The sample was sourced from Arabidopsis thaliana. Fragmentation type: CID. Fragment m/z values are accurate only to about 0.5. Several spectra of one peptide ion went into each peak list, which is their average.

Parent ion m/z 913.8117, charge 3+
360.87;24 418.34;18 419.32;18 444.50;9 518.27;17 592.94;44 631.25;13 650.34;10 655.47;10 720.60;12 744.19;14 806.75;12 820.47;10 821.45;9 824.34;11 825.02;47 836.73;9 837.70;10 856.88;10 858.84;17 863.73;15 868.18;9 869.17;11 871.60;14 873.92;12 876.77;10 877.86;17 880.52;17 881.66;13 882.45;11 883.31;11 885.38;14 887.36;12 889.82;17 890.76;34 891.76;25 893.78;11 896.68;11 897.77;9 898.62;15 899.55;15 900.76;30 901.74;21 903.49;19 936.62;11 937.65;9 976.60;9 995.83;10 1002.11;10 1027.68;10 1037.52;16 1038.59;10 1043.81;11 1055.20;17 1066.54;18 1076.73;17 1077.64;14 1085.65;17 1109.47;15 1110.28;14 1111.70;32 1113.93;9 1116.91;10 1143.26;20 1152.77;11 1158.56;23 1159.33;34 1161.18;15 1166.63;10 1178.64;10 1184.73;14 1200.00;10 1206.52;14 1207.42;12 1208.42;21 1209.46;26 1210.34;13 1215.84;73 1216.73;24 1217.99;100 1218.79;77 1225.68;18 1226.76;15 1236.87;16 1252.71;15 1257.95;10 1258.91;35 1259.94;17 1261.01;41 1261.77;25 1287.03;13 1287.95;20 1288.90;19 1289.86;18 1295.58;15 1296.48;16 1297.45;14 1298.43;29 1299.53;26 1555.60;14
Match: [iTRAQ8plex]-NVLC[Carbamidomethyl]QFWGMDFTTDK[iTRAQ8plex]LR
How sure: 99%
Close rivals: none found
Modifications: an iTRAQ 8-plex tag on the N-terminus, carbamidomethylation on C4 and an iTRAQ 8-plex tag on K15 | Formula: C109[13C]14H191N31[15N]2O33S2 | Source protein: Small ribosomal subunit protein eS1z (RPS3AA, Q9CAV0) | Position in protein: 95-111 | Organism: Arabidopsis thaliana
Fragment assignments:
720.60 → y3+
936.62 → y5+
1037.52 → y6+
1184.73 → y7+
592.94 → y7++
837.70 → y11++
1055.20 → y14++
1111.70 → y15++
1161.18 → y16++
419.32 → b1+
518.27 → b2+
1066.54 → b6+
1252.71 → b7+
655.47 → b8++
1555.60 → b10+
1166.63 → y7-H2O+
650.34 → y8++ or y13+++
1038.59 → y6+ 13C